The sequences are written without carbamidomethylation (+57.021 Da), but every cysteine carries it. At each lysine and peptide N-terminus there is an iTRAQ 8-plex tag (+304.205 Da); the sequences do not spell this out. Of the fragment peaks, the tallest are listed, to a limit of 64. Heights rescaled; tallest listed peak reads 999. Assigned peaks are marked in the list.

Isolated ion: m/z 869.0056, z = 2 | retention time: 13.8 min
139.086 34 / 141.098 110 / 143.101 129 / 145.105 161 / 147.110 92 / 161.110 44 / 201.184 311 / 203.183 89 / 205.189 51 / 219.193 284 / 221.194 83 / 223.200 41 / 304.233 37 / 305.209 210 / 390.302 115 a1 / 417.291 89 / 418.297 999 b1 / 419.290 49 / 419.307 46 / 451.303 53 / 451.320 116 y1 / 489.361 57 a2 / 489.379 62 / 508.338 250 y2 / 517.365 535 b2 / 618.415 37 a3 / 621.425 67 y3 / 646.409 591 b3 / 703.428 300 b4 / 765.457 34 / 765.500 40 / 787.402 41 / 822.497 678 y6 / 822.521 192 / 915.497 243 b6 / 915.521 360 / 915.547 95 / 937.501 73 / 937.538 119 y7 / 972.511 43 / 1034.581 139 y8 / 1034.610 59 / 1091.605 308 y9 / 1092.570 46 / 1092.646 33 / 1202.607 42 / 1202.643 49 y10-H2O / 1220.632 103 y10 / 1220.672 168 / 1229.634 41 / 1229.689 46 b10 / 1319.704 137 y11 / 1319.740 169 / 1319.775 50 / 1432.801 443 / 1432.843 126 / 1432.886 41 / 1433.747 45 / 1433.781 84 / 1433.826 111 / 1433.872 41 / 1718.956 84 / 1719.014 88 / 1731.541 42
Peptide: LVEGPN(+0.98)GGSIGK
Est. probability: 99%
Modified residues: deamidation on N6; Elemental formula: C62[13C]14H129N19[15N]2O24; Calculated monoisotopic mass: 1735.9930 Da; Explained intensity: 52%; Backbone bonds with an ion: 9 of 11; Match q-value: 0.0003

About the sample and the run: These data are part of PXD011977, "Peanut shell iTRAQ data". The sample was sourced from Arachis hypogaea. Experimental condition: run type: fraction series; material: shell; extract: high-pH reversed-phase peptide fraction; itraq channels: mixed treatment conditions. Digest: trypsin. Acquired on TripleTOF 5600.